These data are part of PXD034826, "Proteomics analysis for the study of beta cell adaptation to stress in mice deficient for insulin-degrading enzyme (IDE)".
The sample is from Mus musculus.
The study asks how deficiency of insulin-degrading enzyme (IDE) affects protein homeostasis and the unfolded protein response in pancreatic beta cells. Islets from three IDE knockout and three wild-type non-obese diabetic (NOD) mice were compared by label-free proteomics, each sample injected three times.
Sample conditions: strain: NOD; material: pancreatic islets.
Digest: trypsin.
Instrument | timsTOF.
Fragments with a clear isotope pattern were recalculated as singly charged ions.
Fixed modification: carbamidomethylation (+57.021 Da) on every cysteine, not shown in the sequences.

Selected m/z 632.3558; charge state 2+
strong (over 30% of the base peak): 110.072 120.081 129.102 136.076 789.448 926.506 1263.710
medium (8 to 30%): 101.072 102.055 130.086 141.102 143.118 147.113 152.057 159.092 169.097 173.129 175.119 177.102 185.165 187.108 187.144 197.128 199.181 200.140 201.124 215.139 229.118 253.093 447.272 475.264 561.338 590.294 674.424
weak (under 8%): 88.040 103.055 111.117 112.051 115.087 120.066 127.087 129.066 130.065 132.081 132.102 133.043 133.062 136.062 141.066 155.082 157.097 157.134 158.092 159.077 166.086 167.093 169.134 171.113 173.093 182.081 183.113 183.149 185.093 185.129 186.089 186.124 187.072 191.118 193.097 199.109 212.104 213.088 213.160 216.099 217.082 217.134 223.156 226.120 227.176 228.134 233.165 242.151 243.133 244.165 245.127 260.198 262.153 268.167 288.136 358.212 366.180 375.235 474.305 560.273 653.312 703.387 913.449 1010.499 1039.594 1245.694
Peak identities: y1 +R = 175.119; y2 +S = 262.153; y3 +L = 375.235; y4 +V = 474.305; y5 +S = 561.338; y6 +L = 674.424; y7 +D = 789.448; y8 +H = 926.506; y9 +L = 1039.594; b4 = 475.264; b5 +D = 590.294; b6 +L = 703.387; y1-NH3 = 158.092; y2-NH3 = 245.127; y3-NH3 = 358.212; a2 = 197.128; a4 = 447.272; p = 1263.710; internal-LHD = 366.180; immonium D = 88.040; immonium Q = 101.072; immonium H = 110.072
Assignment: (pyro)-QLLHDLSVLSR - 99%
Precursor mass error: -1.0 ppm | Intensity explained: 40% | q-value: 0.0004 | Precursor neutral mass: 1262.697 Da | Order not fixed by the main ion series: Q1-L2